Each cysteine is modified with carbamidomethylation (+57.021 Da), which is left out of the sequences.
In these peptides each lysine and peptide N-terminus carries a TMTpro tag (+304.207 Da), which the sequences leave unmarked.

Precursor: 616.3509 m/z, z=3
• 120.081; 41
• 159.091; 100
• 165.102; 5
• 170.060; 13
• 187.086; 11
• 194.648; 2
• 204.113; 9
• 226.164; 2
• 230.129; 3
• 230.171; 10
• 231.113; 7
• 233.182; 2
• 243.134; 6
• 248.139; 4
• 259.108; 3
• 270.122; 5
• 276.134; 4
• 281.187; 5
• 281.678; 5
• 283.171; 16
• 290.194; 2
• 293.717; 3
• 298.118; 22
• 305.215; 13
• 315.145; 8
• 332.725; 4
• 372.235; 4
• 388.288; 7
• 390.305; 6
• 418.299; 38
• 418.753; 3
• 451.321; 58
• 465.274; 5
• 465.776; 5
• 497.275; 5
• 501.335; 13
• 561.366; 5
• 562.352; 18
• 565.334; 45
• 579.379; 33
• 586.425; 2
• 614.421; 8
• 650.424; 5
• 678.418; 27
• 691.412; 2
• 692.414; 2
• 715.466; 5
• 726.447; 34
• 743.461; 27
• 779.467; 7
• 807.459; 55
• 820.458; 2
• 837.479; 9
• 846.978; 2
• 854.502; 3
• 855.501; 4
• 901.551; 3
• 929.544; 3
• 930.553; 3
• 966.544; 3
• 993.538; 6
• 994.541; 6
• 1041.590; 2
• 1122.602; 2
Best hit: LM(ox)LEWQFQK, probability 99%
Modifications: oxidation on M2 | Formula: C74[13C]14H137N15[15N]4O21S | Mass error: +0.0 ppm | Matched intensity: 77% | Protein's organism: Homo sapiens | Precursor neutral mass: 1846.031 Da | Residues the ladder does not order: none
Annotation: 159.091 imm W; 451.321 y(1); 807.459 b(4); 565.334 b(2); 120.081 imm F; 418.299 b(1); 726.447 y(3); 579.379 y(2); 743.461 b(4)-64; 678.418 b(3); 562.352 y(2)-17; 305.215 tag ion; 501.335 b(2)-64; 837.479 y(4)-17; 614.421 b(3)-64; 315.145 WQ internal; 779.467 a(4); 994.541 b(5)+i; 390.305 a(1); 243.134 LE internal; 993.538 b(5); 650.424 a(3); 281.678 y(2)-17(2+); 561.366 y(2)-18; 276.134 QF internal; 248.139 QF-28 internal; 854.502 y(4); 930.553 b(5)-64+i; 929.544 b(5)-64; 226.164 y(1)(2+); 290.194 y(2)(2+)

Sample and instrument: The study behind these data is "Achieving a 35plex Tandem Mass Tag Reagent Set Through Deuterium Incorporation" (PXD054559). Organism of origin: Homo sapiens. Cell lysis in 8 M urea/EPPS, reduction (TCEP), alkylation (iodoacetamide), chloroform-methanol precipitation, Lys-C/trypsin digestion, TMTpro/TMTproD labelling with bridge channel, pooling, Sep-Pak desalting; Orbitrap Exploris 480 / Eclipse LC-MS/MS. Digestion enzyme: trypsin. MS2 fragmentation method: HCD.